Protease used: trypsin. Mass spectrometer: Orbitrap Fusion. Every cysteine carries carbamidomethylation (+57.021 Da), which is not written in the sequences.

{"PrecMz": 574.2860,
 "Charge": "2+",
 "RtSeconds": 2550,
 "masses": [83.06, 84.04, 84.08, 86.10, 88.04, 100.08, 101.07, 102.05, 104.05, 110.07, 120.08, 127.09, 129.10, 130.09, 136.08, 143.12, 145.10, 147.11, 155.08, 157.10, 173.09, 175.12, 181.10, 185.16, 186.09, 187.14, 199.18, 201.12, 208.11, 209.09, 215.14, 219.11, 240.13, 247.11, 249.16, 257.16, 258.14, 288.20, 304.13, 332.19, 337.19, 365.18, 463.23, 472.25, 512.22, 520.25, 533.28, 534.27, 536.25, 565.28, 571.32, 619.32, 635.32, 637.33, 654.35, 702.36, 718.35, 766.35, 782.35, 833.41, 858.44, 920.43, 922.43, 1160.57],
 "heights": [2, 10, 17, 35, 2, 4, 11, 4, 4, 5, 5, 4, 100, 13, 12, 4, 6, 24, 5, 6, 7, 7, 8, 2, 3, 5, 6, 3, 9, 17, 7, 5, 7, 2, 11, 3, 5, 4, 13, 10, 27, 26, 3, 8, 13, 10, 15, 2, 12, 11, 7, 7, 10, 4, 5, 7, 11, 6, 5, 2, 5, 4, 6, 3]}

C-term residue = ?
Lysine, symbol K.

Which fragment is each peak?
- y1, 147.11
- y3, 332.19
- y4, 463.23
- y5, 520.25
- y6, 619.32
- y7, 766.35
- y1-H2O, 129.10
- y1-NH3, 130.09
- y2-H2O, 257.16
- y2-NH3, 258.14
- y7-CH4SO, 702.36
- b2-H2O, 208.11
- b2-NH3, 209.09
- b4-NH3, 365.18
- b5-NH3, 512.22
- a1, 101.07
- prec-H2O^2, 565.28
- internal-GVM(ox), 304.13
- imm. Q-NH3, 84.04
- imm. K-NH3, 84.08
- imm. M, 104.05

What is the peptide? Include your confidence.
QPGVM(ox)VGMGQK
Posterior probability: 0.99

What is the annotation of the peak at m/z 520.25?
Assignment for m/z 520.25: y5, i.e. the last 5 residues (GMGQK), charge 1+.

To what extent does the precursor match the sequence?
The calculated value is m/z 574.2836, and the resulting error is +4.3 ppm.

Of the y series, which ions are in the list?
y1, y3, y4, y5, y6 and y7.

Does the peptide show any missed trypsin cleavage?
There are none.